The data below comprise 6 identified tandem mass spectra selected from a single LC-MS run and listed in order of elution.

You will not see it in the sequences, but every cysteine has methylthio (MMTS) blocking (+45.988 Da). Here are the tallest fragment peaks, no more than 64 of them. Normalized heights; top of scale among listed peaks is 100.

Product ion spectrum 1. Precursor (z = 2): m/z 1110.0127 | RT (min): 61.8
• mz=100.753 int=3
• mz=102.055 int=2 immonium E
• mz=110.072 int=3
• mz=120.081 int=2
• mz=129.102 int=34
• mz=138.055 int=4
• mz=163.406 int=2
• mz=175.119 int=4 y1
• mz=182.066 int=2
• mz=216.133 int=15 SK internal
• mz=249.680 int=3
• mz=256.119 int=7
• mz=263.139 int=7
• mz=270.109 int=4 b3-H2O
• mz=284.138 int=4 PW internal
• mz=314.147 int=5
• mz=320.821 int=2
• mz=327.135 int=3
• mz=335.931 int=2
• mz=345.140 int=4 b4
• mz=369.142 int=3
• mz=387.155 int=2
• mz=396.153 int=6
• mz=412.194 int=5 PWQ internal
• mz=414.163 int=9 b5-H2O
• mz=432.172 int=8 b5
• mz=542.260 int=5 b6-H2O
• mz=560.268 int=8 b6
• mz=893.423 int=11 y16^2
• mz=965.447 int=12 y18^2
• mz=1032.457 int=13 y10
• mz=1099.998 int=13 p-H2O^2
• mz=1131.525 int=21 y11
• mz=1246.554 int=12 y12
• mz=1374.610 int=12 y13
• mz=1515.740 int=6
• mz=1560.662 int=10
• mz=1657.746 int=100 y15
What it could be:
- ASEGSKPWQDVSTYGSSSTSR picked at isotope +2 99%
Formula: C92H141N27O37
Matched intensity: 71%
Precursor neutral mass: 2218.011 Da (M+2 peak)

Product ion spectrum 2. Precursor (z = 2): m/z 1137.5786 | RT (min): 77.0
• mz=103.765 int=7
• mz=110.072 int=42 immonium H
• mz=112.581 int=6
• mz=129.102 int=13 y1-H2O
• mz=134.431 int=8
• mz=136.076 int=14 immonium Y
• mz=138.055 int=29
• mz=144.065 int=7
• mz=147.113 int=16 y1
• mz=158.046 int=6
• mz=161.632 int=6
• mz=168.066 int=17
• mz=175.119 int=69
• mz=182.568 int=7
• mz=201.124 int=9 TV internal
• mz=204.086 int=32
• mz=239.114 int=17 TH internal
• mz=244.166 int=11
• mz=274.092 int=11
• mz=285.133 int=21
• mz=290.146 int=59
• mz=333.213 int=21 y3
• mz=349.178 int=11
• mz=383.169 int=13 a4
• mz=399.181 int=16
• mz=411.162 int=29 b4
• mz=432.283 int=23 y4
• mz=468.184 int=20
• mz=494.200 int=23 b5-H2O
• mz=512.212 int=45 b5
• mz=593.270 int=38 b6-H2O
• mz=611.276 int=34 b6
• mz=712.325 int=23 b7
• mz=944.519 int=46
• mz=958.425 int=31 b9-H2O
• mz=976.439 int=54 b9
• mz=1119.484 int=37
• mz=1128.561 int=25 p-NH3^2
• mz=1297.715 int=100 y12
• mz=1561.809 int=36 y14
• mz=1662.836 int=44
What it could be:
- DGTHTVTYTPVQQGNLEVSVK picked at isotope +1 90%
Formula: C98H157N27O35
Matched intensity: 56%
Protein match: Filamin (Q90WF1)
Precursor neutral mass: 2273.143 Da (M+1 peak)

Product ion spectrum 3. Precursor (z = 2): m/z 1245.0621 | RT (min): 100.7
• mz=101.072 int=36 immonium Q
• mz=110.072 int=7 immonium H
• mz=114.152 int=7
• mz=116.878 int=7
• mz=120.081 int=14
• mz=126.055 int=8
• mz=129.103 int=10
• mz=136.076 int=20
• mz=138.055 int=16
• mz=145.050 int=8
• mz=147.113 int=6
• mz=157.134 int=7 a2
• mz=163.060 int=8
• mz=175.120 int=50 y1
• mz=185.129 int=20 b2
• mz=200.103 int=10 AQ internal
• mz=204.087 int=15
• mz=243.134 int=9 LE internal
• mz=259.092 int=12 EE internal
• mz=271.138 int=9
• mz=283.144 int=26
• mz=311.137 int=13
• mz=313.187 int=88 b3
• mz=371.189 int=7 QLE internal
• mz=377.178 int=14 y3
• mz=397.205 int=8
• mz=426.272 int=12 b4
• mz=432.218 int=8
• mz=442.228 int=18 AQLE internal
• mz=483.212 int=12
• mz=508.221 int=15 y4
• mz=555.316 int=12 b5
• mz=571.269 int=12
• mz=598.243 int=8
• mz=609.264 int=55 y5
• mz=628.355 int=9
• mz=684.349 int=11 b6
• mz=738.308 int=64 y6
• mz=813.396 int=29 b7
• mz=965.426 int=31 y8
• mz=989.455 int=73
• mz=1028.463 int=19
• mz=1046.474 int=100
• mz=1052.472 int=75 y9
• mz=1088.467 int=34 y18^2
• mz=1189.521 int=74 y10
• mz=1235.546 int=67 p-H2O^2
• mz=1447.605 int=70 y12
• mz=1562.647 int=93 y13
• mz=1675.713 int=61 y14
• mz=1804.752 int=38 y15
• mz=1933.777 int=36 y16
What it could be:
- IAQLEEELDEEHSNIETMSDR picked at isotope +1 99%
Formula: C101H162N28O43S
Matched intensity: 72%
Protein match: Myosin-11 (MYH11, P10587)
Precursor neutral mass: 2488.110 Da (M+1 peak)

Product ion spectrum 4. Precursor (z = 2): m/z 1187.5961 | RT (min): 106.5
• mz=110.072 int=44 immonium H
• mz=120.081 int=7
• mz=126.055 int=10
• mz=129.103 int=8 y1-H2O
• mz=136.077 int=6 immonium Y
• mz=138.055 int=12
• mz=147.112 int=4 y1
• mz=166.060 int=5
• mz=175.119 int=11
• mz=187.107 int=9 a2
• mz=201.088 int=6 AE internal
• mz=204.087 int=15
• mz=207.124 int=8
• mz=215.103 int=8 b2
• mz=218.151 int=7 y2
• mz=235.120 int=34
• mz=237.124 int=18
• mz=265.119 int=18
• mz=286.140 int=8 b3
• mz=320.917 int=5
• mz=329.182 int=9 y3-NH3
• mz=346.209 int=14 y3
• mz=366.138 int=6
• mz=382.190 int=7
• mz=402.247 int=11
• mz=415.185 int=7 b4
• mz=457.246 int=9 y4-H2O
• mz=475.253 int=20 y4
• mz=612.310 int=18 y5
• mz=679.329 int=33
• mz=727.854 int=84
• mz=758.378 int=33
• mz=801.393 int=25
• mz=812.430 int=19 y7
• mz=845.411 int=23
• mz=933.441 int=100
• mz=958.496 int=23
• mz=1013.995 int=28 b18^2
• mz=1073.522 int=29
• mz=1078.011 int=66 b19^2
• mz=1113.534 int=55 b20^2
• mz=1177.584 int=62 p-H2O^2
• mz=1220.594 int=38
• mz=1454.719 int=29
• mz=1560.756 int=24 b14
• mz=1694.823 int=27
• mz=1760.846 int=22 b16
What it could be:
- DVAEEIASYRPTIDSLHEQAK picked at isotope +2 90%
Formula: C102H162N28O37
Matched intensity: 43%
Protein match: Spectrin beta chain (SPTBN1, A0A1D5PJY1)
Precursor neutral mass: 2373.178 Da (M+2 peak)

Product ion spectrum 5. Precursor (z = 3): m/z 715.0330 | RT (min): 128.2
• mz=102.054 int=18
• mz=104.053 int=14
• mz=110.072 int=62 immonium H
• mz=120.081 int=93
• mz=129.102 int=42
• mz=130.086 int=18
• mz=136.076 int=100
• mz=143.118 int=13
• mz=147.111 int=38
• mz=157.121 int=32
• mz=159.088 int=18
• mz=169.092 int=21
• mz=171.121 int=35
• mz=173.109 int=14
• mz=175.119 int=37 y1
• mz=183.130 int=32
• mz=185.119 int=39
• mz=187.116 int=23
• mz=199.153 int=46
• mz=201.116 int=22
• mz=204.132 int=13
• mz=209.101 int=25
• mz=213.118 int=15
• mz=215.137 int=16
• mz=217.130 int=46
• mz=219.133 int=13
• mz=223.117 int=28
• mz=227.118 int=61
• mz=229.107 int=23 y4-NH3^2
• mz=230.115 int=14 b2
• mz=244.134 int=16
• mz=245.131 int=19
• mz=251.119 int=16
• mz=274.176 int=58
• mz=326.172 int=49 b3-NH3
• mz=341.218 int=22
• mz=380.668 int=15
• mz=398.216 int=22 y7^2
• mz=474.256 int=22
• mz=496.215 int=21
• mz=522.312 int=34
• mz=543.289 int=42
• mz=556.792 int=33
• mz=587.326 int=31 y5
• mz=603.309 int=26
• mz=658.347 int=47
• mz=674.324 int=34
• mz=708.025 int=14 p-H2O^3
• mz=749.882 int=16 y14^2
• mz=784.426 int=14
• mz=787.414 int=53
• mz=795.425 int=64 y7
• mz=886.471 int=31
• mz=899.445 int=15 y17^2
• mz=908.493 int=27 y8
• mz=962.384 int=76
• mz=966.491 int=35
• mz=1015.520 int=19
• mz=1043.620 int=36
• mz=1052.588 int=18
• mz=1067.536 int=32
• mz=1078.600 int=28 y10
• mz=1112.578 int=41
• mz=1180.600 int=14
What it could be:
- QTINNACGTIGLIHAIANNR picked at isotope +3 90%
Formula: C88H150N30O28S2
Matched intensity: 20%
Protein match: Ubiquitin carboxyl-terminal hydrolase (UCHL3, A0A8V0X8W4)
Precursor neutral mass: 2142.077 Da (M+3 peak)

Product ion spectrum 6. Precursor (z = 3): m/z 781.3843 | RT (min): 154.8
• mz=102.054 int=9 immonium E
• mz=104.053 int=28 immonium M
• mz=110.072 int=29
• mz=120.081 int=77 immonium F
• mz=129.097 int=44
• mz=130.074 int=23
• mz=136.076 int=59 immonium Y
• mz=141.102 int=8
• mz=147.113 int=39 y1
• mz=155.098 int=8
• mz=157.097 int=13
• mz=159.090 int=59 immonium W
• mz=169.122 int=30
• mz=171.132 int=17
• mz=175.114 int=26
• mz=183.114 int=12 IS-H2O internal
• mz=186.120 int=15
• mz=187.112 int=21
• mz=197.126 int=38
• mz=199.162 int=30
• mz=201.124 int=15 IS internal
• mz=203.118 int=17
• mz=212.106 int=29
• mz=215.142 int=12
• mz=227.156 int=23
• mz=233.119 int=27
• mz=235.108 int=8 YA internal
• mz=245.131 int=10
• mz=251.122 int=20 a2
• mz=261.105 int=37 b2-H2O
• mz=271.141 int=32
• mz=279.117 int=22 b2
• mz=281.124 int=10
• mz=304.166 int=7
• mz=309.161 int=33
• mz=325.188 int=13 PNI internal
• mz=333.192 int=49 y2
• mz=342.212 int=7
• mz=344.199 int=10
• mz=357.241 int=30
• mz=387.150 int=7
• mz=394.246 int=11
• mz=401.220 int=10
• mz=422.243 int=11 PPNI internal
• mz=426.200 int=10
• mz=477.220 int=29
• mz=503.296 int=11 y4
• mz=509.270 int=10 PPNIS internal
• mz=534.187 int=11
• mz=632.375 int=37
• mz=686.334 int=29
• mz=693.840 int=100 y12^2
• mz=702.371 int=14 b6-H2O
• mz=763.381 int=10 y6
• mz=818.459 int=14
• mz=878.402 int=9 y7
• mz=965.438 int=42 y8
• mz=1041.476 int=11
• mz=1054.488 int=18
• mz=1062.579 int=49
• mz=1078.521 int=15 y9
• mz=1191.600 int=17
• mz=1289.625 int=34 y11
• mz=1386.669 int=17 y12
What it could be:
- FMVQTIYAPPNISDMEAVWK picked at isotope +2 98%
Formula: C108H162N24O30S2
Matched intensity: 47%
Precursor neutral mass: 2341.131 Da (M+2 peak)

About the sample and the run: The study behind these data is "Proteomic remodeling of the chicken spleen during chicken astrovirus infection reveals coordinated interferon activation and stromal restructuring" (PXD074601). Species of origin: Gallus gallus. The study asks how chicken astrovirus infection, linked to white chick syndrome, changes the spleen proteome. Twenty-one-day-old specific-pathogen-free White Leghorn chickens were orally infected with the virus or given PBS, and spleens taken 4 days later were compared by label-free quantitative proteomics and integrated with earlier RNA-seq data. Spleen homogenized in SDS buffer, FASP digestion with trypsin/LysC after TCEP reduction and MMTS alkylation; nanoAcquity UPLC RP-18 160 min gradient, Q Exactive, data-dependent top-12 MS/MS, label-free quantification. Sample details: strain: specific-pathogen-free White Leghorn; material: spleen; time: 4 days post-infection. Digest: trypsin. Mass spectrometer: Q Exactive.